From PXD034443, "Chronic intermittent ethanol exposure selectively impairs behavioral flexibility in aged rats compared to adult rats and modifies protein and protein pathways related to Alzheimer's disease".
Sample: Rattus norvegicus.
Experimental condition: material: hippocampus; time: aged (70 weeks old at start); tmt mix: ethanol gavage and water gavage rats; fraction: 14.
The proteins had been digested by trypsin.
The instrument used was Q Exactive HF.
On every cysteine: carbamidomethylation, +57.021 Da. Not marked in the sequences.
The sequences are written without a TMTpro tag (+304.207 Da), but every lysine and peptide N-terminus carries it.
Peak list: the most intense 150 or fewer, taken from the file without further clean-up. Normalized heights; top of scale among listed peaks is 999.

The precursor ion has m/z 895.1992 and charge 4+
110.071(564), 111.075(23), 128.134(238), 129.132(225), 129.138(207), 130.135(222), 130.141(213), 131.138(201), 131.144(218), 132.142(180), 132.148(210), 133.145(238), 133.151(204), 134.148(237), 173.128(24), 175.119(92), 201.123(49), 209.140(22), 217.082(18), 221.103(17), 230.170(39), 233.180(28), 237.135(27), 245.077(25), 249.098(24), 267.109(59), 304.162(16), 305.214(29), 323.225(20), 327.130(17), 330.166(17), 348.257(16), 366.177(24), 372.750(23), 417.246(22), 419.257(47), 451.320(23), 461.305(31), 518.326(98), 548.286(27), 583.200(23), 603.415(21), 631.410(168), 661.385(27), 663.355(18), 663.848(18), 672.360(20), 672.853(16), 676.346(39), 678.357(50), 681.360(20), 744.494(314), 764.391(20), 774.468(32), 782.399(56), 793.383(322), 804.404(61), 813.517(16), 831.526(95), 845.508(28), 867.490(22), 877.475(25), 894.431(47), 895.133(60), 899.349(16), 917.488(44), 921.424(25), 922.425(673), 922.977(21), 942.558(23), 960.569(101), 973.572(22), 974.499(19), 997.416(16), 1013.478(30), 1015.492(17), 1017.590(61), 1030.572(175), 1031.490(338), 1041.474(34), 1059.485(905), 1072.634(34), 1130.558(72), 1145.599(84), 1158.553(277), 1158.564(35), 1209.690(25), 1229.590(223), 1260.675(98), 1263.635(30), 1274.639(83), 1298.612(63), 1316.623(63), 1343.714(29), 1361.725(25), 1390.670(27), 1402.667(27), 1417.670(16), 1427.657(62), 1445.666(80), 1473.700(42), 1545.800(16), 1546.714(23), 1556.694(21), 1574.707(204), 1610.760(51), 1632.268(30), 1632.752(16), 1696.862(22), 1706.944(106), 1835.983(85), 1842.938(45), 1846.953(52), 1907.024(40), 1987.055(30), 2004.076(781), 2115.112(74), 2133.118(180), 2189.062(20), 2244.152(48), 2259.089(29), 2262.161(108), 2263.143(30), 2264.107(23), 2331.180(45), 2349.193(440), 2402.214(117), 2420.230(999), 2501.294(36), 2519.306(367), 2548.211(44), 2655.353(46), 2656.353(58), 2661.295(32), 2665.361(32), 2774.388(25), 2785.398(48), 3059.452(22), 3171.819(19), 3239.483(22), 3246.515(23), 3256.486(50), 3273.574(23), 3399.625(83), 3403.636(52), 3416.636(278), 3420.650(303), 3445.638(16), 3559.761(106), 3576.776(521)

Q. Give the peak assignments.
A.
2420.230 y18
1059.485 b6
2004.076 y14
922.425 b5
110.071 imm H
2349.193 y17
2519.306 y19
1031.490 a6
793.383 b4
1158.553 b7
128.134 reporter ion
133.145 reporter ion
134.148 reporter ion
129.132 reporter ion
1229.590 b8
130.135 reporter ion
131.144 reporter ion
130.141 reporter ion
132.148 reporter ion
129.138 reporter ion
1574.707 b11
133.151 reporter ion
131.138 reporter ion
132.142 reporter ion
2133.118 y15
1030.572 y8
2402.214 y18-H2O
2262.161 y16
1706.944 y11
518.326 b2
175.119 y1
1835.983 y12
1145.599 y9
1274.639 y10
1445.666 b10
2115.112 y15-H2O
1130.558 a7
1298.612 b9-H2O
1316.623 b9
1427.657 b10-H2O
804.404 y6
267.109 EH internal
3403.636 b24
678.357 b3
2244.152 y16-H2O
2785.398 y21
894.431 a5
419.257 b1
2331.180 y17-H2O
917.488 y7
2548.211 b17
1907.024 y13
676.346 y5
2501.294 y19-H2O
1041.474 b6-H2O
2661.295 b18
1987.055 y14-NH3
305.214 intact tag
237.135 HV internal
548.286 y4
2774.388 b19
245.077 DE internal
249.098 EH-H2O internal
366.177 EHV internal
111.075 imm H iso1
1546.714 a11
209.140 HV-CO internal
417.246 y3
1556.694 b11-H2O
217.082 SE internal
330.166 y5-NH3^2
1417.670 a10
304.162 y2

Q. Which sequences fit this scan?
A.
1. NVCDEHVASEEPAEKEDLLQQMLER (99%)

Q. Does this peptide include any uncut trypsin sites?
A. Yes, 1: after K15.

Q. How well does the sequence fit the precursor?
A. Compared with the calculated m/z (895.1994), the error amounts to -0.2 ppm.

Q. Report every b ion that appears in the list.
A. b1, b2, b3, b4, b5, b6, b7, b8, b9, b10, b11, b17, b18, b19 and b24.

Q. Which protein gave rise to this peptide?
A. Chloride channel protein (Clcn6, A6IU39), residues 689 to 713.